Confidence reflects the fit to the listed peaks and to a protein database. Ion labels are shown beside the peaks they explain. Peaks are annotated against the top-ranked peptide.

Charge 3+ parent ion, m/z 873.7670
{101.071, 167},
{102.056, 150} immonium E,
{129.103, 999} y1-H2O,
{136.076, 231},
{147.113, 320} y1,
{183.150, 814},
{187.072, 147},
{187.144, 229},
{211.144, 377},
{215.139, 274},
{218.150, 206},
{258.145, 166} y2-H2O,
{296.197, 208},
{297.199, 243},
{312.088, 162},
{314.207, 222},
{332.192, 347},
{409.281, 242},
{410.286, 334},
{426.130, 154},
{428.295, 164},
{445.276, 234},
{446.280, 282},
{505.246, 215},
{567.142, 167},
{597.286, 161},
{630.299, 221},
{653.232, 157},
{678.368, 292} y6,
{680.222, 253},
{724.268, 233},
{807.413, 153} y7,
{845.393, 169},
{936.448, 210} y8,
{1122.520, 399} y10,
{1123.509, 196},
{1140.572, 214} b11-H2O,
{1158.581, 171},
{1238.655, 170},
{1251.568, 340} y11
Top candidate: LKELGTNATETPIEGEEESTTLEK
Confidence: 0.90
Precursor error: -0.7 ppm | Share of listed intensity explained: 31% | Protein's organism: Neurospora crassa | Order not fixed by the main ion series: L1-I13, G15-E16, S19-E23

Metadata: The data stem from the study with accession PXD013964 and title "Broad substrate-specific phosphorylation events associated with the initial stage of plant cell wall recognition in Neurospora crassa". Organism(s): Neurospora crassa. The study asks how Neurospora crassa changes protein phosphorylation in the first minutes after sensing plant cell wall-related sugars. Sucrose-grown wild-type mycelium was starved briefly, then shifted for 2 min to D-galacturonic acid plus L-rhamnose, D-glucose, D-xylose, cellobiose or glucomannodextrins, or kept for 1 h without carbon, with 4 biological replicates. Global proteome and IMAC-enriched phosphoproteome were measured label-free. Protease for the digest: trypsin. Mass spectrometer used: Q Exactive.